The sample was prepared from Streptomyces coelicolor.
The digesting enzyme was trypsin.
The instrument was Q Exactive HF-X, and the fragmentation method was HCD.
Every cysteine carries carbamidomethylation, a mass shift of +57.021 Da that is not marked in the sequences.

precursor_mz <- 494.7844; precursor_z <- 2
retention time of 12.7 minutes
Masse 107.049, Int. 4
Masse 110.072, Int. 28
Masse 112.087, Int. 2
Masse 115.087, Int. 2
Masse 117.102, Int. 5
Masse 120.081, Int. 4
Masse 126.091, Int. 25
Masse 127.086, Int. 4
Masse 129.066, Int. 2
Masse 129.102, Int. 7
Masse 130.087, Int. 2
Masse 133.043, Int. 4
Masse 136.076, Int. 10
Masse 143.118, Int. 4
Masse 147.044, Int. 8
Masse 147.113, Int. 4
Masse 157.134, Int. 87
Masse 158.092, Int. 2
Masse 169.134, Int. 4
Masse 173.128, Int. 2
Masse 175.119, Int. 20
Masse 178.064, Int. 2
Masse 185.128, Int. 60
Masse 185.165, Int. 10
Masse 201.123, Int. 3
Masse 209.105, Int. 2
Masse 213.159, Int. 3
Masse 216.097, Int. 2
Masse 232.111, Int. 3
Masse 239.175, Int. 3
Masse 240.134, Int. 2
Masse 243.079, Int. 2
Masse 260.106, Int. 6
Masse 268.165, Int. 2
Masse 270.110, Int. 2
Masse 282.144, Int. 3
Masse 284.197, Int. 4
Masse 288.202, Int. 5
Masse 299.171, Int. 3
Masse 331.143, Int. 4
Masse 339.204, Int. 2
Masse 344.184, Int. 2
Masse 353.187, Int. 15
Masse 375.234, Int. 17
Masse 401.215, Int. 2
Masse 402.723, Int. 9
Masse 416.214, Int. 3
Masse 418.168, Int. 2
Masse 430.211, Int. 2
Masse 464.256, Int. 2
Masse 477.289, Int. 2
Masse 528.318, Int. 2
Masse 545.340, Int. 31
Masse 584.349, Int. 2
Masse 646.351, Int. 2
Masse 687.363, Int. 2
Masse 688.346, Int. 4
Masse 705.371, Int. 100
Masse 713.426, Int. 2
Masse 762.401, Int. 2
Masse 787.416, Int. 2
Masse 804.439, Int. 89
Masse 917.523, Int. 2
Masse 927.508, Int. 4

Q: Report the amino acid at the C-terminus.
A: Arginine, R.

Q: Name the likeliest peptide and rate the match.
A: ALVCK[Acetyl]SLR, probability 0.99

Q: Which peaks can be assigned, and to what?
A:
112.087 immonium R-NH3
126.091 immonium K(ac)-NH3
133.043 immonium C(cam)
143.118 immonium K(ac)
157.134 a(2)
158.092 y(1)-NH3
173.128 internal SL-CO
175.119 y(1)
185.128 b(2)
185.165 internal LV-CO
201.123 internal SL
213.159 internal LV
232.111 internal VC-CO
260.106 internal VC
284.197 b(3)
288.202 y(2)
331.143 internal CK[Acetyl]
344.184 y(5)-H2O++
353.187 y(5)++
375.234 y(3)
402.723 y(6)++
430.211 internal VCK[Acetyl]
528.318 y(4)-NH3
545.340 y(4)
687.363 y(5)-H2O
688.346 y(5)-NH3
705.371 y(5)
787.416 y(6)-NH3
804.439 y(6)
917.523 y(7)

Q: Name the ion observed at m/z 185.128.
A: The peak at m/z 185.128 is assigned to b(2), which represents the first 2 residues (AL), charge 1+.

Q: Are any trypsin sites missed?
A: The peptide contains none.

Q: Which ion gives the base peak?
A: m/z 705.371 = y(5); the last 5 residues (CKSLR), charge 1+.

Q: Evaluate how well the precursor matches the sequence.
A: We calculate m/z 494.7840, so the error is +0.7 ppm.